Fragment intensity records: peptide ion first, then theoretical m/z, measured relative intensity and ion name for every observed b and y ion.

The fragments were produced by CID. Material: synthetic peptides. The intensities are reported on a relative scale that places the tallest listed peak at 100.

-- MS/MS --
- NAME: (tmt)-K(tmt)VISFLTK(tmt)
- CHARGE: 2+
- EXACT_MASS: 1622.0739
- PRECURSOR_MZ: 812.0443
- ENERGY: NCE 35
          mz    INTENSITY        label
--------------------------------------
     376.276           51           y1
     443.810            4         b4²⁺
     477.323           49           y2
     517.344            8         b5²⁺
     573.886            8         b6²⁺
     587.428          100           b1
     590.407           26           y3
     624.410           10         b7²⁺
     686.497           62           b2
     737.476           30           y4
     799.581           47           b3
     824.508           61           y5
     886.613           21           b4
     937.592           56           y6
    1033.681           30           b5
    1036.660           80           y7
    1146.765           44           b6
    1247.813           29           b7

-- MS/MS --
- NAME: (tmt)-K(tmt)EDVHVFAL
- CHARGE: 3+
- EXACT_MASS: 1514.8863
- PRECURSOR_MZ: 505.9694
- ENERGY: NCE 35
          mz    INTENSITY        label
--------------------------------------
     203.139            6           y2
     350.207            6           y3
     416.252           34         b3²⁺
     449.276            9           y4
     465.787            6         b4²⁺
     534.316           71         b5²⁺
     583.850          100         b6²⁺
     586.335            9           y5
     657.385           20         b7²⁺
     685.403            6           y6
     692.903           20         b8²⁺

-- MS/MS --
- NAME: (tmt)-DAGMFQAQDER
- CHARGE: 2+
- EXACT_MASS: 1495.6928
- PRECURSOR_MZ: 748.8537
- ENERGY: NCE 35
          mz    INTENSITY        label
--------------------------------------
     304.162           48           y2
     345.197           21           b1
     416.234            6           b2
     419.188            2           y3
     473.256            9           b3
     547.247            3           y4
     576.759            9        y10²⁺
     604.296           23           b4
     618.284            7           y5
     751.365            5           b5
     879.423           27           b6
     893.411           10           y7
     950.460           23           b7
    1024.452            4           y8
    1078.519            9           b8
    1081.473           11           y9
    1152.510           26          y10
    1193.546          100           b9
    1322.588           13          b10

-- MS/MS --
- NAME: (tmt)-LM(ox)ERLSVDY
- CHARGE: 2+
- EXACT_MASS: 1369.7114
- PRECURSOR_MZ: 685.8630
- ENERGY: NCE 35
          mz    INTENSITY        label
--------------------------------------
     343.254            3           b1
     388.220            3         b4²⁺
     488.278            3         b6²⁺
     514.740            7         y8²⁺
     537.813            7         b7²⁺
     595.326          100         b8²⁺
     596.293           90           y5
     619.332            7           b3
     752.394            7           y6

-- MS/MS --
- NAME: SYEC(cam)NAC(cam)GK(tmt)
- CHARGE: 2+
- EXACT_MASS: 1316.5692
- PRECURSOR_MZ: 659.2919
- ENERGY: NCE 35
          mz    INTENSITY        label
--------------------------------------
     251.103            6           b2
     376.276           20           y1
     380.145            6           b3
     389.708            2         y5²⁺
     433.297           71           y2
     469.723           24         y6²⁺
     534.244           36         y7²⁺
     540.176            9           b4
     593.328          100           y3
     615.776           16         y8²⁺
     664.365            8           y4
     725.256           24           b6
     778.408           23           y5
     885.287           11           b7
     938.439           18           y6
     942.308            3           b8
    1067.481            3           y7

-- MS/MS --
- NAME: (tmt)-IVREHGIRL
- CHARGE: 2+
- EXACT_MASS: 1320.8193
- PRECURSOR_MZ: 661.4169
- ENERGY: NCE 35
          mz    INTENSITY        label
--------------------------------------
     288.203            1           y2
     343.254            4           b1
     432.766            2         b5²⁺
     442.323            4           b2
     458.309            6           y4
     461.277            2         b6²⁺
     490.293            2         y8²⁺
     517.819            6         b7²⁺
     595.367          100           y5
     595.870           80         b8²⁺
     598.424           11           b3
     724.410            6           y6
     727.466           30           b4
     864.525            5           b5
     880.511            3           y7
     921.547            2           b6
     979.580            2           y8
    1034.631            7           b7